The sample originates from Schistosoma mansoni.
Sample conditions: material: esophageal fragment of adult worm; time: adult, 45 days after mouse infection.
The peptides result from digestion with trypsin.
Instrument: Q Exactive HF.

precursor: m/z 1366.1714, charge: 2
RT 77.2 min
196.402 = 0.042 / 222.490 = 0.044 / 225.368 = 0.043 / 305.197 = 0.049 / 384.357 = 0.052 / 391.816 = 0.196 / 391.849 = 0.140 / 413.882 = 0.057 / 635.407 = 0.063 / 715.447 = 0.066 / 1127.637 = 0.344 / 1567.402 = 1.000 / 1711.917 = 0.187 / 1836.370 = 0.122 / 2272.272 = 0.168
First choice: DSFPSGNLDSPTGDTIPTVDNISILR
Certainty: tentative
Other candidates: none close
Annotation:
ion	m/z
y6	715.447
y10	1127.637
y16	1711.917